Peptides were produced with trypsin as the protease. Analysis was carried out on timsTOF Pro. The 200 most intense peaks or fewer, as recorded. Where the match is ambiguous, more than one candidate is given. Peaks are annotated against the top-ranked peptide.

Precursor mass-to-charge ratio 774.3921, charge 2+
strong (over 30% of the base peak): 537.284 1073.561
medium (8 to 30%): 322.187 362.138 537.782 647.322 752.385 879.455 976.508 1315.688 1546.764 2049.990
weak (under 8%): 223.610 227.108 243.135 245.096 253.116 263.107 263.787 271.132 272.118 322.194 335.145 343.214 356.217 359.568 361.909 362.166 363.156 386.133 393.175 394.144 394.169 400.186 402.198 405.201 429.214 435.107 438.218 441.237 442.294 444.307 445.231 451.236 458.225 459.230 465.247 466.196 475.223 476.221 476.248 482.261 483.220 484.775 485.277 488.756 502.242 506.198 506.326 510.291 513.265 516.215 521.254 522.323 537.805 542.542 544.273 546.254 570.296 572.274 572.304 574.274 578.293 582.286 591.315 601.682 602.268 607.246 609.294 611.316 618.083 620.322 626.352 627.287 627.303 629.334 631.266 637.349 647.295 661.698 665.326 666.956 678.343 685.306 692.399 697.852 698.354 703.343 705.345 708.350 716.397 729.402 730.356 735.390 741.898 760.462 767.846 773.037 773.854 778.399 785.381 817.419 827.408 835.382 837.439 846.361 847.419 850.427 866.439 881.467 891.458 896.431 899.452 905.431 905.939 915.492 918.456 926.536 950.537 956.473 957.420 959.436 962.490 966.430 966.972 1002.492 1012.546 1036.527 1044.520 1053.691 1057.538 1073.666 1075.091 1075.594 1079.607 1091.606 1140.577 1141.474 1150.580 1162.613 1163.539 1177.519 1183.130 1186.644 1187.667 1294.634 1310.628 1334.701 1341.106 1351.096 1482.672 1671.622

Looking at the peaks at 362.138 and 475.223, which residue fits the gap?
It works out to 113.085, which fits leucine or isoleucine (L/I) (residue mass 113.084).

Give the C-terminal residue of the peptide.
R, that is, arginine.

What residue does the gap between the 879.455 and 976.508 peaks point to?
Difference 97.053, in line with proline (P) (residue mass 97.053).

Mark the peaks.
243.135	internal-EL
322.187	y2
362.138	b3
475.223	b4
488.756	y8²⁺
537.284	y9²⁺
537.782	y9²⁺ isotope
572.274	b5
665.326	y5
879.455	y7
976.508	y8
1073.561	y9
1186.644	y10
1315.688	y11

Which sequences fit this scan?
TMELPPTILDDFR
Estimated probability: 99%

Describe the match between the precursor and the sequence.
The calculated m/z is 774.3923, so the error is -0.3 ppm.

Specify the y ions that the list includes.
y2, y5, y7, y8, y9, y10 and y11.

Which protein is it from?
Protein AMBP (LOC115149424, A0A673XUA4, Salmo trutta), residues 153 to 165.

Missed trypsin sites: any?
No.